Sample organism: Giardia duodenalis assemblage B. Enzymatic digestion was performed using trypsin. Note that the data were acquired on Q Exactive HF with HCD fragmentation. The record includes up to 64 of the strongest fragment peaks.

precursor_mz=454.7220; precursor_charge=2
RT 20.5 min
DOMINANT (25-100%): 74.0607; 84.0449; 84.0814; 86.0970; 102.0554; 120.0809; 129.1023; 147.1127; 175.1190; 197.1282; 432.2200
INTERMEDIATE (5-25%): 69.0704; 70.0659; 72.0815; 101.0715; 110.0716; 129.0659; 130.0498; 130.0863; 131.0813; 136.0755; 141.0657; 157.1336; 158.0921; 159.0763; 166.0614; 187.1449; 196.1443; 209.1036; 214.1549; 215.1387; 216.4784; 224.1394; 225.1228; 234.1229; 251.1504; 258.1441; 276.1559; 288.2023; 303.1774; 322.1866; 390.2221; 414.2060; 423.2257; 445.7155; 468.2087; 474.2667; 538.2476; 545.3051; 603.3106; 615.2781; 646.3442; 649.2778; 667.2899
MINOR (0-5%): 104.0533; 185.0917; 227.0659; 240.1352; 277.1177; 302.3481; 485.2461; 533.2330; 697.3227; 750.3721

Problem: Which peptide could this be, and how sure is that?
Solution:
#1 QLEDFEK [99%]

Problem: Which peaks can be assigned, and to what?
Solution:
147.1127,y1
276.1559,y2
423.2257,y3
538.2476,y4
667.2899,y5
129.1023,y1-18
130.0863,y1-17
258.1441,y2-18
649.2778,y5-18
224.1394,b2-18
225.1228,b2-17
468.2087,b4-18
615.2781,b5-18
101.0715,a1
214.1549,a2
445.7155,precursor-18^2
84.0449,immonium E-18
84.0814,immonium K-17
86.0970,immonium L/I
102.0554,immonium E
120.0809,immonium F

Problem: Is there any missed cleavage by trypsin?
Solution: Zero missed sites.